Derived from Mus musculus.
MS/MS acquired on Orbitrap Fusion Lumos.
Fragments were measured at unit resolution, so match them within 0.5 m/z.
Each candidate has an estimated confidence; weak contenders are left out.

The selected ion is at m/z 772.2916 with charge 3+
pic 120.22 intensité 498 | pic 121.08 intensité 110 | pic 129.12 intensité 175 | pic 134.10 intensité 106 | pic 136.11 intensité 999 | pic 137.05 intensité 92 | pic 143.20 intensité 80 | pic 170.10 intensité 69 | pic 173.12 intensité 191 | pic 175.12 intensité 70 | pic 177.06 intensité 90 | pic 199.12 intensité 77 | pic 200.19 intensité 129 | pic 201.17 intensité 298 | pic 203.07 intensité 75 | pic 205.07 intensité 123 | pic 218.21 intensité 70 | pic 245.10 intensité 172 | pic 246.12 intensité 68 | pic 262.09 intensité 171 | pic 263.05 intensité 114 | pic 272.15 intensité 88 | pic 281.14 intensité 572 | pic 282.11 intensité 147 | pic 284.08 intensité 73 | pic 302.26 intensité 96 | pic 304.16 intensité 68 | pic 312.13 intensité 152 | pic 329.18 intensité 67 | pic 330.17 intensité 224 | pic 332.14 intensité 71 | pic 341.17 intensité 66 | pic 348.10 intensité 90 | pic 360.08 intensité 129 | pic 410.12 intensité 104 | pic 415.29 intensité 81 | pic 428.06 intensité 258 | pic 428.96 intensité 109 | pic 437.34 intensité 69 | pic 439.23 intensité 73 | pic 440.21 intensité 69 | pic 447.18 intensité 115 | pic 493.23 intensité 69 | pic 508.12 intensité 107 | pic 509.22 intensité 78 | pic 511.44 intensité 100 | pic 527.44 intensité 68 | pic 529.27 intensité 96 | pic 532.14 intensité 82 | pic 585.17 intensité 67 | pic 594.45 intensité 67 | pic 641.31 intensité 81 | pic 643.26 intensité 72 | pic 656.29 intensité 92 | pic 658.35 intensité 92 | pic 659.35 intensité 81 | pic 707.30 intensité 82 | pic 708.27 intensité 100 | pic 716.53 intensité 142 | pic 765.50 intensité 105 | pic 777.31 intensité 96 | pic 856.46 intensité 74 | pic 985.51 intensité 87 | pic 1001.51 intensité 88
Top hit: AEAKEES[Phospho]EESDEDMGFGLFD
Confidence: strong
Could also be: AEAKEESEES[Phospho]DEDMGFGLFD - very weak
The doubt is over which residue is modified.
Precursor error: +0.9 ppm
Share of listed intensity explained: 31%
Source protein: Large ribosomal subunit protein uL10 (Rplp0, P14869)
Protein's organism: Mus musculus
Annotation (first sequence): 134.10 [y1], 281.14 [y2], 201.17 [b2], 272.15 [b3], 529.27 [b5], 658.35 [b6], 643.26 [b11²⁺], 765.50 [b13²⁺], 641.31 [b6-NH3], 856.46 [b8-H3PO4], 985.51 [b9-H3PO4], 493.23 [b9-H3PO4²⁺], 594.45 [b11-H3PO4²⁺], 716.53 [b13-H3PO4²⁺], 173.12 [a2], 120.22 [F immonium]